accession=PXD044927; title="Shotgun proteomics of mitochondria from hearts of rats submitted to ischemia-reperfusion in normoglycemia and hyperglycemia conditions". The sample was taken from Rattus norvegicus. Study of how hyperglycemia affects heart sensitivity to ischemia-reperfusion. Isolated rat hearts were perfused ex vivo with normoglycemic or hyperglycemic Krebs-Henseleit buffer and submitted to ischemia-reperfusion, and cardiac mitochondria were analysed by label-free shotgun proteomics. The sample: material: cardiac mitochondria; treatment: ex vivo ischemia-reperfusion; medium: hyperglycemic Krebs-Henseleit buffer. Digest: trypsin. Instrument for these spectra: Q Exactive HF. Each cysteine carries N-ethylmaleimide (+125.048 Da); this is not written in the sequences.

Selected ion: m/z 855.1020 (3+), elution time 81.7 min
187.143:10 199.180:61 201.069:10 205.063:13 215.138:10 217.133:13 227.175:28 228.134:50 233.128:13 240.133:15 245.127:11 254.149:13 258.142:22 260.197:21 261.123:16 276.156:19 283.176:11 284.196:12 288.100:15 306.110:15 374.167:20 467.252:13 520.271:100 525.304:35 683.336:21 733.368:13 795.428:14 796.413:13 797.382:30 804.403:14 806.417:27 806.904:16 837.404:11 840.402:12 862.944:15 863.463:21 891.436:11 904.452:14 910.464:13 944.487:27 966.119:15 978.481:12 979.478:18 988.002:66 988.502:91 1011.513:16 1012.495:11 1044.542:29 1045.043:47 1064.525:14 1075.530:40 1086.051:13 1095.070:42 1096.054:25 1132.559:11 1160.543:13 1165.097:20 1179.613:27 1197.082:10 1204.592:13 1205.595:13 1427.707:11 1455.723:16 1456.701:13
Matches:
1) GLGM[Oxidation]TLSYLFREPATINYPFEK (99%)
Elemental formula: C119H179N27O34S
Share of listed intensity explained: 56%
Backbone bonds with an ion: 15 of 21
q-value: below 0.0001
Protein match: NADH dehydrogenase [ubiquinone] iron-sulfur protein 8, mitochondrial (Ndufs8, A0A8I6AL00)
Location: 96-117
Neutral mass: 2562.284 Da
Annotated peaks:
187.143 10 ?
199.180 61 ?
201.069 10 ?
205.063 13 ?
215.138 10 ?
217.133 13 ?
227.175 28 ?
228.134 50 b3
233.128 13 ?
240.133 15 ?
245.127 11 ?
254.149 13 ?
258.142 22 y2-H2O
260.197 21 ?
261.123 16 ?
276.156 19 y2
283.176 11 ?
284.196 12 ?
288.100 15 GM[Oxidation]T-H2O internal
306.110 15 GM[Oxidation]T internal
374.167 20 ?
467.252 13 ?
520.271 100 y4
525.304 35 b6-CH4SO
683.336 21 y5
733.368 13 ?
795.428 14 ?
796.413 13 ?
797.382 30 y6
804.403 14 ?
806.417 27 y13^2
806.904 16 ?
837.404 11 ?
840.402 12 ?
862.944 15 y14^2
863.463 21 ?
891.436 11 ?
904.452 14 ?
910.464 13 y7
944.487 27 y15^2
966.119 15 ?
978.481 12 ?
979.478 18 y16-NH3^2
988.002 66 y16^2
988.502 91 y16^2 13C
1011.513 16 y8
1012.495 11 ?
1044.542 29 y17^2
1045.043 47 y17^2 13C
1064.525 14 y9-H2O
1075.530 40 ?
1086.051 13 y18-H2O^2
1095.070 42 y18^2
1096.054 25 ?
1132.559 11 ?
1160.543 13 ?
1165.097 20 y20-CH4SO^2
1179.613 27 y10
1197.082 10 y20^2
1204.592 13 ?
1205.595 13 ?
1427.707 11 ?
1455.723 16 ?
1456.701 13 ?